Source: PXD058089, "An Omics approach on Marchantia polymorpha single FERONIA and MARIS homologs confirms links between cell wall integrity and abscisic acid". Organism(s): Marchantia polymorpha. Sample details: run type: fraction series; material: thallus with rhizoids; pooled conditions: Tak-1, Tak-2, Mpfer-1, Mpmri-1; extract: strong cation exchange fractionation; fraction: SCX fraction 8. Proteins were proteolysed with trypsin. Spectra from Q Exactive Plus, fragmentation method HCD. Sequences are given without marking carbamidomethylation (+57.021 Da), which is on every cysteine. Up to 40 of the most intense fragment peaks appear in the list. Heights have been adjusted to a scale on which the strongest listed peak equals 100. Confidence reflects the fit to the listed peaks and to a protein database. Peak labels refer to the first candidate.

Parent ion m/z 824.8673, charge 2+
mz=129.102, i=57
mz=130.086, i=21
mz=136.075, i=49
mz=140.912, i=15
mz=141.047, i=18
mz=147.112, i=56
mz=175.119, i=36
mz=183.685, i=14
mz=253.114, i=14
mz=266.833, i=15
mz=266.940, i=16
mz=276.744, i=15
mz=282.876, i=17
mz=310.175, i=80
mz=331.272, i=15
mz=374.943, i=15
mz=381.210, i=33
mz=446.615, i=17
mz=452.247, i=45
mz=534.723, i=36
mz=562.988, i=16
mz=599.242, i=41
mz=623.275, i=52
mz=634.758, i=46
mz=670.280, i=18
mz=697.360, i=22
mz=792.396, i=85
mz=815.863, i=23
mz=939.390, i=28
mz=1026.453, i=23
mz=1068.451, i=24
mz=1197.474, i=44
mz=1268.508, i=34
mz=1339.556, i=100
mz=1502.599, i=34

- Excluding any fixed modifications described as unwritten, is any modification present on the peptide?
  Yes, it carries deamidation on N5.

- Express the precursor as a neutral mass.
  1647.720 Da, obtained as 2 × (m/z − 1.00728).

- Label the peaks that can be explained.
  b12 at 1339.556 | y2 at 310.175 | y1-H2O at 129.102 | y1 at 147.112 | b5 at 623.275 | immonium Y at 136.075 | b11^2+ at 634.758 | y4 at 452.247 | b10 at 1197.474 | b10^2+ at 599.242 | b9^2+ at 534.723 | b13 at 1502.599 | b11 at 1268.508 | y3 at 381.210 | b8 at 939.390 | b9 at 1068.451 | y9 at 1026.453 | p-H2O^2+ at 815.863 | y1-NH3 at 130.086 | b12^2+ at 670.280

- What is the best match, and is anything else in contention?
  RYTSN[Deamidated]GMQEEAAYK, probability 98%

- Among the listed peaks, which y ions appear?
  y1, y2, y3, y4 and y9.

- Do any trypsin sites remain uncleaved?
  The peptide has 1, after R1.

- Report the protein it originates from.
  Ketol-acid reductoisomerase, chloroplastic (Mp_1g12950, A0AAF6APK1), residues 338 to 351 (shared; other genes: 1).

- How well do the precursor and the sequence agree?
  The m/z calculates to 824.8672, so the error is +0.1 ppm.